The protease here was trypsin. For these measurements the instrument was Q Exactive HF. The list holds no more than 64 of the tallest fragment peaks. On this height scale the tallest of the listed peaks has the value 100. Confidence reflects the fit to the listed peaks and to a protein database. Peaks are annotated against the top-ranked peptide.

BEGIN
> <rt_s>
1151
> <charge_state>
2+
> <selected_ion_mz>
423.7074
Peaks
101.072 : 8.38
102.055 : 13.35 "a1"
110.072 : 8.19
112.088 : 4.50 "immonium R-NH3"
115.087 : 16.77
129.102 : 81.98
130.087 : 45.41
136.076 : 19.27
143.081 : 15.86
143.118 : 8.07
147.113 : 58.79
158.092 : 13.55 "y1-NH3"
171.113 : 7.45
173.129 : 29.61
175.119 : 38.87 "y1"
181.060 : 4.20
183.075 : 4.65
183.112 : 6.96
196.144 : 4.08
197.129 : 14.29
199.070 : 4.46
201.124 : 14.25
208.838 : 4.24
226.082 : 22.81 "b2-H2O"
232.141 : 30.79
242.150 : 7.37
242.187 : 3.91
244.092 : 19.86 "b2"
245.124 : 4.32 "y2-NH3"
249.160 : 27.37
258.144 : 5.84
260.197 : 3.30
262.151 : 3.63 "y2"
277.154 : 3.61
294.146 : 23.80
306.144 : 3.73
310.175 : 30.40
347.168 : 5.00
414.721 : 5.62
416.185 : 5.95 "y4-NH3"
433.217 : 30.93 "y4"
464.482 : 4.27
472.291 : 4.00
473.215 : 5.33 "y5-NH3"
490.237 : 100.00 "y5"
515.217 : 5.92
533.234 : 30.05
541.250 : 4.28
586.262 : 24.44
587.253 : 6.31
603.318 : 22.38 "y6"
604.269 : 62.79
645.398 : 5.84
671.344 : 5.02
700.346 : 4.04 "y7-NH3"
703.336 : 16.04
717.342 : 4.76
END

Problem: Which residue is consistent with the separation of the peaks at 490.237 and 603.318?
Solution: The interval measures 113.081 and matches leucine or isoleucine (L/I), residue mass 113.084.

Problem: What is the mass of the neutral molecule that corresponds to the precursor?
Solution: First m/z − 1.00728, then × 2: 845.400 Da.

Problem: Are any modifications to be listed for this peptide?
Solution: Nope.

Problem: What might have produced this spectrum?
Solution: ENLGGNSR [99%]

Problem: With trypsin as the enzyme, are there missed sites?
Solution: No site was missed.

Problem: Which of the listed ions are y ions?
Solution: y1, y2, y4, y5 and y6.

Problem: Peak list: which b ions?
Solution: b2.